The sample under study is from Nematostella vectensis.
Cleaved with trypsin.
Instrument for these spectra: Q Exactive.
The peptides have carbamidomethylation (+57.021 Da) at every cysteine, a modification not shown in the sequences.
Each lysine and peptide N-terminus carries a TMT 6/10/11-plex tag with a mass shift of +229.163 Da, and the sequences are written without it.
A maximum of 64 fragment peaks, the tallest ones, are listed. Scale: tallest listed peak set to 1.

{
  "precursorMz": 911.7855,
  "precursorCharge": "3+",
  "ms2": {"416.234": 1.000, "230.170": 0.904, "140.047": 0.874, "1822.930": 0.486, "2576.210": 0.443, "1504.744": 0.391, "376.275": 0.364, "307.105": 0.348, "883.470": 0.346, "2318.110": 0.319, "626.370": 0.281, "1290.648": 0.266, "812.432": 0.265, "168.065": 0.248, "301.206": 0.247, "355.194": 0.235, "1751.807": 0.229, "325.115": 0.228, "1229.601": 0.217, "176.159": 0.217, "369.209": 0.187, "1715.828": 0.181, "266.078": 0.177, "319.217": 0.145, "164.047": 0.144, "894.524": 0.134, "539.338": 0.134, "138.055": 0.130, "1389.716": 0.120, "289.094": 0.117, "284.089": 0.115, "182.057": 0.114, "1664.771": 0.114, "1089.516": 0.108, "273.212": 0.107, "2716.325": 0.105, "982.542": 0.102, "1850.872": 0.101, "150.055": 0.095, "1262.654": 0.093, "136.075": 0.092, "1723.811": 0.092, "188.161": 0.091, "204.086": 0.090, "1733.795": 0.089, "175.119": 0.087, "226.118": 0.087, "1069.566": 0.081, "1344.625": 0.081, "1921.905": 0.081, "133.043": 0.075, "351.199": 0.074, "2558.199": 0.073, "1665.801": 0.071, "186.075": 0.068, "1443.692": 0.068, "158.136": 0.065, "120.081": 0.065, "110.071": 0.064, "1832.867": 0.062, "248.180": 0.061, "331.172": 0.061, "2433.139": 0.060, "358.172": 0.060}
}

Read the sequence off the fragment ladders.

Taking the precursor at m/z 911.7855 with its charge of 3+, we get a neutral mass of 2732.335 Da.

y series, C-terminal end first, starting from the mass of water plus a proton (19.018):
y1 376.275: +357.257 = K(+229.16)
y2 539.338: +163.063 = Y
y3 626.370: +87.032 = S
y? 812.432: +186.062 = perhaps W, or A + D, or E + G (order unknown)
y? 883.470: +71.038 = A
y? 982.542: +99.072 = V
y? 1069.566: +87.024 = S
y? 1229.601: +160.035 = C(+57.02)
y? 1344.625: +115.024 = D
y? 1443.692: +99.067 = V
y? 2318.110: +874.418 = a gap, not read here
y? 2433.139: +115.029 = perhaps D
Gap from the last y ion to MH+: 300.20 = A with the terminal +229.16

b ladder (N-terminus first), start = proton (1.007):
b1 301.206: +300.199 = A with the terminal +229.16
b2 416.234: +115.028 = perhaps D
b? 1290.648: +874.414 = a gap, not read here
b? 1389.716: +99.068 = V
b? 1504.744: +115.028 = D
b? 1664.771: +160.027 = C(+57.02)
b? 1751.807: +87.036 = S
b? 1850.872: +99.065 = V
b? 1921.905: +71.033 = A

Together the steps give A(115.028 Da)(874.414 Da)VDCSVA(186.062 Da)SYK, with each open stretch written as its mass.

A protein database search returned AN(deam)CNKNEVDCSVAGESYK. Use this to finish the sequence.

N(deam) accounts for the 115.028 gap (calc. 115.027).
C(cam)NK(tmt)NE accounts for the 874.414 gap (calc. 874.417).
GE accounts for the 186.062 gap (calc. 186.064).
The whole peptide comes to 2732.335 Da, against 2732.335 measured.

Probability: 95%
Peak assignments: 133.043 -> imm(C(cam)), 136.075 -> imm(Y), 230.170 -> whole tag, 273.212 -> a1+, 301.206 -> b1+, 376.275 -> y1+, 416.234 -> b2+, 539.338 -> y2+, 626.370 -> y3+, 812.432 -> y5+, 883.470 -> y6+, 982.542 -> y7+, 1069.566 -> y8+, 1229.601 -> y9+, 1262.654 -> a7+, 1290.648 -> b7+, 1344.625 -> y10+, 1389.716 -> b8+, 1443.692 -> y11+, 1504.744 -> b9+, 1664.771 -> b10+, 1723.811 -> a11+, 1733.795 -> b11-H2O+, 1751.807 -> b11+, 1832.867 -> b12-H2O+, 1850.872 -> b12+, 1921.905 -> b13+, 2318.110 -> y16+, 2433.139 -> y17+